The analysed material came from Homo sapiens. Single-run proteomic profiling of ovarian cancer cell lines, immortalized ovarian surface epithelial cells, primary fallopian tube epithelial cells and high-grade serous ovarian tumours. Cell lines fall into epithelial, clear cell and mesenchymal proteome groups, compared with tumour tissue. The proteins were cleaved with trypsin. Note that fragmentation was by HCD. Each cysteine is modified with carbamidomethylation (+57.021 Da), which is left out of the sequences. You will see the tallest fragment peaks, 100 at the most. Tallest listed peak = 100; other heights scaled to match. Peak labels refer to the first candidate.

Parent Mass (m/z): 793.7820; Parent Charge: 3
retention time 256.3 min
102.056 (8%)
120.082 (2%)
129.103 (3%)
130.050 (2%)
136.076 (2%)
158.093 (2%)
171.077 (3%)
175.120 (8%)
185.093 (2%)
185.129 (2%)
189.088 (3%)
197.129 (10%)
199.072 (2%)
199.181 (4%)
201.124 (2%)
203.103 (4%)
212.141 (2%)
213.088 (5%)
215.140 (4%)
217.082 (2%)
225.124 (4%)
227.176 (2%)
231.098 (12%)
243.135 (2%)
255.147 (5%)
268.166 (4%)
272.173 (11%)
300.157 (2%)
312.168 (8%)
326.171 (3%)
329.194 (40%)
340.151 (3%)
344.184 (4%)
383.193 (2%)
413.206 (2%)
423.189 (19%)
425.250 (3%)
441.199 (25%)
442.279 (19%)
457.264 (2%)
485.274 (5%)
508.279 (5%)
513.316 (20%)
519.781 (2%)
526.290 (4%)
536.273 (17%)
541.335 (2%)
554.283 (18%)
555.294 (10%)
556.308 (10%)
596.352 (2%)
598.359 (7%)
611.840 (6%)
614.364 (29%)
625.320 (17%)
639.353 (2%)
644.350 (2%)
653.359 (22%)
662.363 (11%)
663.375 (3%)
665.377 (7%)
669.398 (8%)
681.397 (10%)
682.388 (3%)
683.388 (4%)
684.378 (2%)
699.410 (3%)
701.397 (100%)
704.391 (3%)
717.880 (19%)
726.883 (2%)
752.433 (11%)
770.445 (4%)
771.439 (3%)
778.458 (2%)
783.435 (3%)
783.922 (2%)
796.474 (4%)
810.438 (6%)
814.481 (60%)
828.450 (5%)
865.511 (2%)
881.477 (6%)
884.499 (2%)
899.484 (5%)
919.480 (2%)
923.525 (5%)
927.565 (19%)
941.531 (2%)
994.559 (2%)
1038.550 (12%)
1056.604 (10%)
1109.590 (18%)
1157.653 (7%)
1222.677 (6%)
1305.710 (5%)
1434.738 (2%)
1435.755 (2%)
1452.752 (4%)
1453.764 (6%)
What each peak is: 175.120 [y1+], 272.173 [y2+], 329.194 [y3+], 442.279 [y4+], 513.316 [y5+], 614.364 [y6+], 701.397 [y7+], 814.481 [y8+], 927.565 [y9+], 1056.604 [y10+], 1157.653 [y11+], 225.124 [b2+], 340.151 [b3+], 441.199 [b4+], 554.283 [b5+], 625.320 [b6+], 810.438 [b8+], 923.525 [b9+], 1038.550 [b10+], 519.781 [b10++], 1109.590 [b11+], 555.294 [b11++], 1222.677 [b12+], 611.840 [b12++], 662.363 [b13++], 1452.752 [b14+], 726.883 [b14++], 783.435 [b15++], 158.093 [y1-NH3+], 255.147 [y2-NH3+], 312.168 [y3-NH3+], 425.250 [y4-NH3+], 596.352 [y6-H2O+], 683.388 [y7-H2O+], 796.474 [y8-H2O+], 423.189 [b4-H2O+], 536.273 [b5-H2O+], 1305.710 [b13-H2O+], 653.359 [b13-H2O++], 717.880 [b14-H2O++], 197.129 [a2+], 413.206 [a4+], 526.290 [a5+], 171.077 [internal ST-H2O], 185.129 [internal LA], 189.088 [internal ST], 199.072 [internal DT-H2O], 199.181 [internal LL-CO], 201.124 [internal LS], 203.103 [internal TE-CO], 213.088 [internal TE-H2O], 215.140 [internal TL], 217.082 [internal DT], 227.176 [internal LL], 231.098 [internal TE], 243.135 [internal EL], 268.166 [internal LGP], 300.157 [internal LDA], 326.171 [internal LTE-H2O], 344.184 [internal LTE], 457.264 [internal LTEL], 102.056 [imm(E)], 1453.764 [b14+ isotope]
Ranking:
1. (pyro)-QIDTLAGKLDALTELLSTALGPR 99%
Modifications: cyclisation to pyroglutamate on the N-terminus | Calculated monoisotopic mass: 2378.3057 Da | Intensity explained: 83% | Species: Homo sapiens | Order not fixed by the main ion series: Q1-I2, G7-K8